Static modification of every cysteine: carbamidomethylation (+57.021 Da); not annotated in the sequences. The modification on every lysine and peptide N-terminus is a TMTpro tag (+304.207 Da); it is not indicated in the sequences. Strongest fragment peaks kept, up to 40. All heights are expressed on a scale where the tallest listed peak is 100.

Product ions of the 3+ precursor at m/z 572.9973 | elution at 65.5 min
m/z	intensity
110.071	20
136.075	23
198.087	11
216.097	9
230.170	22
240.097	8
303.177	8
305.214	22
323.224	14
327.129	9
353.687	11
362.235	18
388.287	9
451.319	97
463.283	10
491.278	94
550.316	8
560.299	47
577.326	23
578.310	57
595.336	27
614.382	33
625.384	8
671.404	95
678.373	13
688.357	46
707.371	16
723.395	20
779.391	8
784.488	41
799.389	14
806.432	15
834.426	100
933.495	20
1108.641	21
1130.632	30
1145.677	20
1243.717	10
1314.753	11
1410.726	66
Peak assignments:
| m/z | ion |
|---|---|
| 136.075 | Y immonium |
| 198.087 | int SQ-H2O |
| 216.097 | int SQ |
| 305.214 | tag ion |
| 362.235 | b1 |
| 451.319 | y1 |
| 463.283 | a2 |
| 491.278 | b2 |
| 550.316 | a3 |
| 560.299 | b3-H2O |
| 578.310 | b3 |
| 614.382 | y2 |
| 671.404 | y3 |
| 678.373 | y9 2+ |
| 688.357 | b4-H2O |
| 784.488 | y4 |
| 806.432 | a5 |
| 834.426 | b5 |
| 933.495 | b6 |
Rank 1: GESQQVLGYK 99%
Modified residues: only the fixed ones | Mass error: -0.2 ppm | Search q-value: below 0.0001 | From protein: Utrophin (Utrn, E9Q6R7) | Position in protein: 2081-2090 | Organism: Mus musculus | Neutral mass: 1715.970 Da

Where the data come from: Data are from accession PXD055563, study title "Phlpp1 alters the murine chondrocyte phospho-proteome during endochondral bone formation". The sample originates from Mus musculus. Sample conditions: material: chondrocytes; extract: total protein (unenriched); fraction: 05. Digestion of the proteins employed trypsin. Measured on Orbitrap Fusion Lumos.